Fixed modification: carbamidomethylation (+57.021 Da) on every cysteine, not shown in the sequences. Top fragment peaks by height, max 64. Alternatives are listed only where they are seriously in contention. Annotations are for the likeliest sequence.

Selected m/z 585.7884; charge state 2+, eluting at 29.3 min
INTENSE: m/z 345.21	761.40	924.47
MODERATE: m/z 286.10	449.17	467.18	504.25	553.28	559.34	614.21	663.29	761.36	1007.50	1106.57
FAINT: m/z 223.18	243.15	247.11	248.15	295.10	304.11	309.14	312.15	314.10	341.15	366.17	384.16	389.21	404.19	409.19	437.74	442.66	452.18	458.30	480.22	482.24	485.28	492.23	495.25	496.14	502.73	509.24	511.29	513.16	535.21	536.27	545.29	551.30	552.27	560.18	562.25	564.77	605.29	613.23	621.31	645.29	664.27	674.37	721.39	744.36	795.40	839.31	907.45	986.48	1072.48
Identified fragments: 247.11 is b2, 304.11 is internal SDT, 345.21 is y3, 458.30 is y4, 467.18 is internal YSDT, 559.34 is y5, 674.37 is y6, 761.40 is y7, 907.45 is y8-NH3, 924.47 is y8, 1007.50 is y9-CH4SO
Hits:
- VM[Oxidation]YSDTLPTK	secure
Chemical formula: C51H83N11O18S
Calculated monoisotopic mass: 1169.5638 Da
Precursor mass error: -1.3 ppm
Intensity explained: 39%
Bonds covered: 6 of 9
Neutral mass: 1169.562 Da
Order taken from the database: V1-M2, P8-K10

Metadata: Protease for the digest: trypsin. Measured on timsTOF Pro.